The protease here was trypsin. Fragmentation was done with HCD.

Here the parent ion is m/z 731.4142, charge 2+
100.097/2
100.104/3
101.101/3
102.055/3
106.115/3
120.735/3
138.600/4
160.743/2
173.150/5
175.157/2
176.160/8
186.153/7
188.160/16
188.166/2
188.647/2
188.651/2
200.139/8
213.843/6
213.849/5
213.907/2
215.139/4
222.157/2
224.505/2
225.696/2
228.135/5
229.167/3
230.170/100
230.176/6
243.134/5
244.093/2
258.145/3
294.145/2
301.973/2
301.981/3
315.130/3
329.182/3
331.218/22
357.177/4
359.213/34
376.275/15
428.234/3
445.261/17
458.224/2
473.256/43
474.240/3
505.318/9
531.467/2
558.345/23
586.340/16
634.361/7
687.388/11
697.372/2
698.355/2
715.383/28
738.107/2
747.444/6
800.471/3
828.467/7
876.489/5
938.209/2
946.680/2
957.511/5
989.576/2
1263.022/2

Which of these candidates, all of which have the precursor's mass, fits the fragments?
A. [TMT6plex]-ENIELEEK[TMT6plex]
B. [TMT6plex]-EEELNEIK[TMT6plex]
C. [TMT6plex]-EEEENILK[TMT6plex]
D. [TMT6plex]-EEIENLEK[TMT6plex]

(A)

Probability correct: 0.99
What each peak is:
m/z 102.055: immonium E
m/z 200.139: NI-CO internal
m/z 215.139: IE-CO internal
m/z 228.135: NI internal
m/z 230.170: tag ion
m/z 243.134: IE internal
m/z 331.218: a(1)+
m/z 357.177: NIE internal
m/z 359.213: b(1)+
m/z 376.275: y(1)+
m/z 445.261: a(2)+
m/z 473.256: b(2)+
m/z 505.318: y(2)+
m/z 558.345: a(3)+
m/z 586.340: b(3)+
m/z 634.361: y(3)+
m/z 687.388: a(4)+
m/z 697.372: b(4)-H2O+
m/z 698.355: b(4)-NH3+
m/z 715.383: b(4)+
m/z 747.444: y(4)+
m/z 800.471: a(5)+
m/z 828.467: b(5)+
m/z 876.489: y(5)+
m/z 957.511: b(6)+
m/z 989.576: y(6)+